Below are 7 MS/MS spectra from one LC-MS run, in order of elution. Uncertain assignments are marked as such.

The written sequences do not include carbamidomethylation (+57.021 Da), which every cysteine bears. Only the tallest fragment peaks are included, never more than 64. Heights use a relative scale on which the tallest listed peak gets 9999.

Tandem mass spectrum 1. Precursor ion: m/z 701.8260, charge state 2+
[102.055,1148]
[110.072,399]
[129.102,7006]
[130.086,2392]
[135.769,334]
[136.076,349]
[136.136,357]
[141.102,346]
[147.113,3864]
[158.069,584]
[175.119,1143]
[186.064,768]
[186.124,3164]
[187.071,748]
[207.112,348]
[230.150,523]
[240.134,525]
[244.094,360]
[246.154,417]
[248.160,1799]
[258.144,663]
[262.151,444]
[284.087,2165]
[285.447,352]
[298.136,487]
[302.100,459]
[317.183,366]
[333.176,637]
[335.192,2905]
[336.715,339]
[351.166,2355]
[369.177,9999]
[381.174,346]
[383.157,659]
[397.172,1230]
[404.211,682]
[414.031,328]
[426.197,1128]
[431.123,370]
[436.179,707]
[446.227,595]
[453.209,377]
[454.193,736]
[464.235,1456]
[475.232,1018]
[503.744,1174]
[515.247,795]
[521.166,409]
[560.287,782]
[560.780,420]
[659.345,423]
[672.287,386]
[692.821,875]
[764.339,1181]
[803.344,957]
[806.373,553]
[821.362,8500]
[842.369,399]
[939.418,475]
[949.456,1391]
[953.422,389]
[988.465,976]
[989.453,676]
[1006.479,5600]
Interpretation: ADD[Dehydrated]LGKGGNEESTK
Posterior probability: 85%
Chemical formula: C56H91N17O25
Calculated monoisotopic mass: 1401.6372 Da
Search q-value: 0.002
Protein: Superoxide dismutase [Cu-Zn] (SOD1, P00441)
Measured neutral mass: 1401.637 Da
Annotation:
y(1) 147.113
y(2) 248.160
y(3) 335.192
y(4) 464.235
y(7) 764.339
y(8) 821.362
y(9) 949.456
y(9)^2 475.232
y(10) 1006.479
y(10)^2 503.744
y(11)^2 560.287
b(2) 187.071
b(3) 284.087
b(4) 397.172
b(5) 454.193
b(10) 939.418
y(1)-H2O 129.102
y(1)-NH3 130.086
y(2)-H2O 230.150
y(3)-H2O 317.183
y(4)-H2O 446.227
y(8)-H2O 803.344
y(10)-H2O 988.465
y(10)-NH3 989.453
b(5)-H2O 436.179
a(4) 369.177
a(5) 426.197
prec-H2O^2 692.821
internal GK 186.124
internal NE 244.094
internal DD[Dehydrated]LG 383.157
Imm-E 102.055

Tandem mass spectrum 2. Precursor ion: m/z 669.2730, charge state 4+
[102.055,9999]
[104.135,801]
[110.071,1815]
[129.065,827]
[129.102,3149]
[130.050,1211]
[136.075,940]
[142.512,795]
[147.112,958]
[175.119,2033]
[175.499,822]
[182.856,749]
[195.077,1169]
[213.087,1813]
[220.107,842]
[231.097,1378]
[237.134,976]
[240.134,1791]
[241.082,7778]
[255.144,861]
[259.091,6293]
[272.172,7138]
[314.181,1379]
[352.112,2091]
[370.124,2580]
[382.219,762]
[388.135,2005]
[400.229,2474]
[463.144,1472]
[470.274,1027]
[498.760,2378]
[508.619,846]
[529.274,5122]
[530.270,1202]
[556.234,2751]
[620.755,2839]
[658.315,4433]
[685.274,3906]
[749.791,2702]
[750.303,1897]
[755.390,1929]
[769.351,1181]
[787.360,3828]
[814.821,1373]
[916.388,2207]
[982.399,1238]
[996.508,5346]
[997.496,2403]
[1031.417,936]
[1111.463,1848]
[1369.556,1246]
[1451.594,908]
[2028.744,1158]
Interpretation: VHDRSEEEEEEEEEEEEEQPR with an M+2 precursor
Posterior probability: 99%
Chemical formula: C105H158N30O52
Calculated monoisotopic mass: 2671.0641 Da
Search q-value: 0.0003
Protein: DDB1- and CUL4-associated factor 8 (DCAF8, Q5TAQ9)
Measured neutral mass: 2673.063 Da (M+2 peak)
Annotation:
y(1) 175.119
y(2) 272.172
y(3) 400.229
y(4) 529.274
y(5) 658.315
y(6) 787.360
y(7) 916.388
b(2) 237.134
b(9) 1111.463
b(9)^2 556.234
b(10)^2 620.755
b(11) 1369.556
b(11)^2 685.274
b(12)^2 749.791
y(2)-NH3 255.144
y(3)-H2O 382.219
y(6)-H2O 769.351
internal EEE-H2O 370.124
internal EEE 388.135
Imm-E 102.055
Imm-H 110.071

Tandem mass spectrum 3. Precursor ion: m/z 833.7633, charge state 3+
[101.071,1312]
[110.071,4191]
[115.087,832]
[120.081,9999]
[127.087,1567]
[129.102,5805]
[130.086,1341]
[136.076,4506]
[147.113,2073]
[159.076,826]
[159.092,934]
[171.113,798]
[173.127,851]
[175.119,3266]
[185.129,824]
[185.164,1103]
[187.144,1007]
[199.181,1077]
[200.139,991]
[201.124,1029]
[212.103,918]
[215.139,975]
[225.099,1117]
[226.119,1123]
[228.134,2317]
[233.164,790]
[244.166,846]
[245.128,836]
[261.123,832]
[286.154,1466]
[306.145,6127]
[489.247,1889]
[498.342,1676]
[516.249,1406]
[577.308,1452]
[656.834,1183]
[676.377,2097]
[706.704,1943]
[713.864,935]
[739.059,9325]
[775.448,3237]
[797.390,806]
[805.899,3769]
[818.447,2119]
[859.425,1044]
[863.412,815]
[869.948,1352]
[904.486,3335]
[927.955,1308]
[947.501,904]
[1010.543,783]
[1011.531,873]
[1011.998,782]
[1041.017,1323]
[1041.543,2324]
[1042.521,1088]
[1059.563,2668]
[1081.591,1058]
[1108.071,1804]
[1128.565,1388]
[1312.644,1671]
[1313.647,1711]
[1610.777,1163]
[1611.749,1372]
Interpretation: TGFINLDKPSNPSSHEVVAW[Dioxidation]IR
Posterior probability: 85%
Chemical formula: C111H171N31O35
Calculated monoisotopic mass: 2498.2554 Da
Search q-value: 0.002
Protein: H/ACA ribonucleoprotein complex subunit DKC1 (DKC1, O60832)
Measured neutral mass: 2498.268 Da
Annotation:
y(1) 175.119
y(4) 577.308
y(5) 676.377
y(6) 775.448
y(7) 904.486
y(8) 1041.543
y(9) 1128.565
y(11) 1312.644
y(11)^2 656.834
y(12)^2 713.864
y(14) 1610.777
y(14)^2 805.899
y(15)^2 869.948
y(18)^2 1041.017
b(2) 159.076
b(3) 306.145
y(3)-NH3 489.247
y(3)-NH3^2 245.128
y(14)-NH3^2 797.390
b(5)-NH3 516.249
internal VA 171.113
internal IN-CO 200.139
internal NP 212.103
internal SH 225.099
internal IN 228.134
Imm-H 110.071
Imm-F 120.081
Imm-W 159.092
y(11) 13C 1313.647

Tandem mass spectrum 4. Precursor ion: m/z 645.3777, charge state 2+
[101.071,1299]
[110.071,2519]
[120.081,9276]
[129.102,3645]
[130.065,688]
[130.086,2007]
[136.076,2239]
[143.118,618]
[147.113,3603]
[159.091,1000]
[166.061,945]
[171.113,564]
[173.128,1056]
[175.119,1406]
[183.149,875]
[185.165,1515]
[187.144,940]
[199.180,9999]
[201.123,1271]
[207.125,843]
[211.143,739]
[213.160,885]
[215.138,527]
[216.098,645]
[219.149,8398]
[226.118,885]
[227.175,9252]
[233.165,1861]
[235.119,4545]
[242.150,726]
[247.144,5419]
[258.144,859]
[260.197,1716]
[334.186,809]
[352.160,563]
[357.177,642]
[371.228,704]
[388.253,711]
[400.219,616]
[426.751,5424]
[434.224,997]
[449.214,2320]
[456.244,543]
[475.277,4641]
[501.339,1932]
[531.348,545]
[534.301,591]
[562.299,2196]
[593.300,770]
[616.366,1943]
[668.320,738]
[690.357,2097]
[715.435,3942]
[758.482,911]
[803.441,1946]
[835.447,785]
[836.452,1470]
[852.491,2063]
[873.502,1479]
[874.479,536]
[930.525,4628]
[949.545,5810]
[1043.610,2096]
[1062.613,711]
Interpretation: VFIGN[Deamidated]LNTALVK
Posterior probability: 90%
Other contenders: VFIGN[Deamidated]LNTAIVK (confidence 5%)
The I/L forms fit the peaks equally well.
Chemical formula: C60H100N14O17
Calculated monoisotopic mass: 1288.7391 Da
Measured neutral mass: 1288.741 Da
Annotation for the first candidate:
y(1) 147.113
y(5) 531.348
y(7) 758.482
y(8) 873.502
y(9) 930.525
y(10) 1043.610
b(2) 247.144
y(1)-H2O 129.102
y(1)-NH3 130.086
y(7)-NH3^2 371.228
a(2) 219.149
internal LNTA 400.219
Imm-F 120.081

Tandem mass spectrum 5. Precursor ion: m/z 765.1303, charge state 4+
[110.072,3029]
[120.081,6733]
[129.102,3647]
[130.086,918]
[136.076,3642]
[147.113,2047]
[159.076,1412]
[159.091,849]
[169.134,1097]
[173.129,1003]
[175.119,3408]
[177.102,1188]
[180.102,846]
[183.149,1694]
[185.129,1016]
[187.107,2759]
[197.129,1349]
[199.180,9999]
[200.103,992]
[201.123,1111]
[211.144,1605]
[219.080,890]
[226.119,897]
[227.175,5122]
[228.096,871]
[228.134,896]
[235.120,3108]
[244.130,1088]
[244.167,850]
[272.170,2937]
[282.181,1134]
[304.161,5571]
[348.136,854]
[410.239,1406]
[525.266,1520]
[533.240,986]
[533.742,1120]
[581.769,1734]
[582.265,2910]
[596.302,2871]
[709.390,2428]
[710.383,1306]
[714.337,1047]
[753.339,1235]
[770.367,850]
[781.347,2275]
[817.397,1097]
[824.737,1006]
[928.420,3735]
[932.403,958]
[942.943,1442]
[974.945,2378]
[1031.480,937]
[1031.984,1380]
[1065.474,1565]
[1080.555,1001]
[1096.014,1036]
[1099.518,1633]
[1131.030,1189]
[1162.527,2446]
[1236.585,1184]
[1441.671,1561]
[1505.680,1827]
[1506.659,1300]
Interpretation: LLASSDPLAQIAEDKPYAELW[Dioxidation]M[Oxidation]GTHPR
Posterior probability: 40%
Measured neutral mass: 3056.492 Da
Annotation:
y(1) 175.119
y(2) 272.170
y(6) 714.337
y(7) 932.403
y(12) 1505.680
y(12)^2 753.339
y(13)^2 817.397
y(16)^2 974.945
y(17)^2 1031.480
y(19)^2 1131.030
b(2) 227.175
y(16)-CH4SO^2 942.943
a(2) 199.180
internal PLA 282.181
internal PLAQ 410.239
Imm-H 110.072
Imm-Y 136.076
Imm-W 159.091
y(17)^2 13C 1031.984

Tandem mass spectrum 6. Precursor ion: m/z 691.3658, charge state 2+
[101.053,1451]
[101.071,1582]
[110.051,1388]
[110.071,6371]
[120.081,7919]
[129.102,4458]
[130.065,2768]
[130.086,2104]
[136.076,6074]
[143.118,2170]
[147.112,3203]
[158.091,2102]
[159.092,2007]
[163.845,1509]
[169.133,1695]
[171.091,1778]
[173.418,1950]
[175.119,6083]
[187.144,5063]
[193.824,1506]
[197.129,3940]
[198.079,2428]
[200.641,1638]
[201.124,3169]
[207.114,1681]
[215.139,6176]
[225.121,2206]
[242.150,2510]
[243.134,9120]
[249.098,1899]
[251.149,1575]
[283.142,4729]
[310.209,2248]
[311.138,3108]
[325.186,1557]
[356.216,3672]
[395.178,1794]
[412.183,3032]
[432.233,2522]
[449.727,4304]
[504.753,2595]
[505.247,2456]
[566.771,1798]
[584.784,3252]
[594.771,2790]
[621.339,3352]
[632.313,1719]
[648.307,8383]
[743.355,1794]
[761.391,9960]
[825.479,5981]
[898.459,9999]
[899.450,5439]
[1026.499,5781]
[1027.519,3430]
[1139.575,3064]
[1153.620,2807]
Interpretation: [Formyl]-TILQHLSEAWR
Posterior probability: 90%
Chemical formula: C62H96N18O18
Calculated monoisotopic mass: 1380.7150 Da
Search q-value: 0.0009
Protein: Pre-mRNA-processing-splicing factor 8 (PRPF8, Q6P2Q9)
Measured neutral mass: 1380.717 Da
Annotation:
y(1) 175.119
y(3) 432.233
y(5) 648.307
y(6) 761.391
y(7) 898.459
y(7)^2 449.727
y(8) 1026.499
y(9) 1139.575
b(2) 243.134
b(3) 356.216
b(5) 621.339
y(1)-NH3 158.091
y(8)-H2O^2 504.753
y(8)-NH3^2 505.247
b(2)-H2O 225.121
a(2) 215.139
internal LS 201.124
internal LQ 242.150
internal HL 251.149
Imm-Q 101.071
Imm-H 110.071
Imm-W 159.092

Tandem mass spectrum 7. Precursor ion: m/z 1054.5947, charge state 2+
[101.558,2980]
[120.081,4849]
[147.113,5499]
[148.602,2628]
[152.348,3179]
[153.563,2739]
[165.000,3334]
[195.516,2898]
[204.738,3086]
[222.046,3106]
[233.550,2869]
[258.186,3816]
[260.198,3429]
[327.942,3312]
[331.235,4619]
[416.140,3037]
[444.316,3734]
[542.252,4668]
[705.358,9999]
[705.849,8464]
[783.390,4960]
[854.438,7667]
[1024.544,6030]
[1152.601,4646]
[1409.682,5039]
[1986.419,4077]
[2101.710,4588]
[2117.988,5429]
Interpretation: [Formyl]-RLEDQLAGLQQELAALALK
Posterior probability: 75%
Measured neutral mass: 2107.175 Da
Annotation:
y(1) 147.113
y(2) 260.198
y(3) 331.235
y(4) 444.316
b(4) 542.252
b(6) 783.390
b(7) 854.438
b(9) 1024.544
b(10) 1152.601
b(12) 1409.682
b(12)^2 705.358

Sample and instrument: Source organism: Homo sapiens. The sample: strain: VCaP; material: prostate cancer cell line. Protein digestion was performed with trypsin. Peptides were fragmented with HCD and the spectra were recorded on Q Exactive Plus.